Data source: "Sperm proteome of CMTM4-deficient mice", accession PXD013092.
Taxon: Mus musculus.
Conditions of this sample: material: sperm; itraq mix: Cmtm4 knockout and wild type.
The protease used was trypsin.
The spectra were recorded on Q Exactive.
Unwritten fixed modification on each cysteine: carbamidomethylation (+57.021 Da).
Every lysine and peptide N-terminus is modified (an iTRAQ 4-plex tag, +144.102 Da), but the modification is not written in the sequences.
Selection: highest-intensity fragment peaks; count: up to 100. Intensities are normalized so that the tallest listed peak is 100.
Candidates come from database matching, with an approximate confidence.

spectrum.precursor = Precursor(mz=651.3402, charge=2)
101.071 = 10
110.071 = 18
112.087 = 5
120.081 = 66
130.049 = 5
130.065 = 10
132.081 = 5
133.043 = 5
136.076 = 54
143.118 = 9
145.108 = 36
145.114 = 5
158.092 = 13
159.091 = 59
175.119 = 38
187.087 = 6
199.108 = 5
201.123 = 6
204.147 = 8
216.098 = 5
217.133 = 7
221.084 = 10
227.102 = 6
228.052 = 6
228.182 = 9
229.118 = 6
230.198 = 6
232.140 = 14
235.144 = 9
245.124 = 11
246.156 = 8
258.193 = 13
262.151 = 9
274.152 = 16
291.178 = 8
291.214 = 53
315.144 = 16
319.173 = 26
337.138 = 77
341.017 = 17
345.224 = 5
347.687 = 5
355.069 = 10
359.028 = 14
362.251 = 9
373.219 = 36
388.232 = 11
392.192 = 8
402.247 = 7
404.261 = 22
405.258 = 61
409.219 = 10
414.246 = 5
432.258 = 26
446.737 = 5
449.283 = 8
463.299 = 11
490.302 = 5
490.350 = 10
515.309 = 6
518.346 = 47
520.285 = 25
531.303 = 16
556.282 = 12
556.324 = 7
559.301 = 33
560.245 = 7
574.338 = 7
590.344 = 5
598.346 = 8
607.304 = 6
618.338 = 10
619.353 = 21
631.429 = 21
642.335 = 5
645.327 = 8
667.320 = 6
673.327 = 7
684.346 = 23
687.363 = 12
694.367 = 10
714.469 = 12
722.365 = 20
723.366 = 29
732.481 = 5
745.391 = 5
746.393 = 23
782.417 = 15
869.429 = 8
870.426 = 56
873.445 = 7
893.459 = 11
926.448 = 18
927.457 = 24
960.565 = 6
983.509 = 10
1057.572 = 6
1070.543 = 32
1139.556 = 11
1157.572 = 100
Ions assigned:
120.081: immonium F
159.091: immonium W
870.426: y6
175.119: y1
145.108: whole tag
1070.543: y8
432.258: b3
319.173: b2
746.393: b5
684.346: y5
404.261: a3
232.140: b1
158.092: y1-17
556.282: y4
245.124: y2-17
893.459: b6
101.071: immonium Q
983.509: y7
618.338: b4
409.219: y3
262.151: y2
204.147: a1
392.192: y3-17
291.178: a2
667.320: y5-17
642.335: precursor-18^2+
590.344: a4
414.246: b3-18
112.087: immonium R-17
Call: SSIWQFFSR, 99%
Mods: only the fixed ones
Matched intensity: 34%
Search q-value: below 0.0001
Source protein: C-Jun-amino-terminal kinase-interacting protein 4 (Spag9, Q58A65)
Protein's organism: Mus musculus
Neutral mass: 1300.666 Da
Order taken from the database: none